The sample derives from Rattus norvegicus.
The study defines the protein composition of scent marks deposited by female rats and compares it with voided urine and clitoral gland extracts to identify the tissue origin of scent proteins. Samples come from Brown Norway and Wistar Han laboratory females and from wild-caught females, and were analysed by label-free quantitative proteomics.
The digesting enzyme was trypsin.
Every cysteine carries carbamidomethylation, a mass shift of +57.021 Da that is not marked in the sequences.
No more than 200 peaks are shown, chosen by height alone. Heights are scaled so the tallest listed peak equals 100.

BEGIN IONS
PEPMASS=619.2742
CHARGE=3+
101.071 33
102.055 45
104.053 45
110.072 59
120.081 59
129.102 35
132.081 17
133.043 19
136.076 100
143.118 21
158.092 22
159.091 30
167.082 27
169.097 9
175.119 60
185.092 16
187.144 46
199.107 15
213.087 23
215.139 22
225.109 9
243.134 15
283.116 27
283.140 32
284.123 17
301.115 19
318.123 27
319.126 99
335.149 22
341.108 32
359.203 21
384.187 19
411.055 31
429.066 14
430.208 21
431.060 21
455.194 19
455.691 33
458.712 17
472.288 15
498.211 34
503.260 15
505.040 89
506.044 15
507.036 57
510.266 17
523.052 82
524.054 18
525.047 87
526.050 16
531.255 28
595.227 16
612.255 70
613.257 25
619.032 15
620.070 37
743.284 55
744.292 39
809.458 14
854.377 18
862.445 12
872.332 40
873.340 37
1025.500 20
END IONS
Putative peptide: TPANFPDAGLEMNYCR, secure, 99%
Elemental formula: C79H118N22O26S2
Precursor mass error: -1.1 ppm
Backbone bonds with an ion: 8 of 15
Protein: Plasminogen (Plg, Q01177)
Location: 411-426
Species: Rattus norvegicus
Fragment matches:
ion	m/z
y1+ +R	175.119
y2+ +C	335.149
y3+ +Y	498.211
y4+ +N	612.255
y6+ +EM	872.332
b2+ +TP	199.107
b4+ +AN	384.187
b5+ +F	531.255
y1-NH3+	158.092
y2-NH3+	318.123
y4-NH3+	595.227
a5+	503.260
int. PAN	283.140
int. PDA	284.123
int. PANF	430.208
E immonium	102.055
M immonium	104.053
F immonium	120.081
C(cam) immonium	133.043
Y immonium	136.076
y4+ M+1	613.257
y6+ M+1	873.340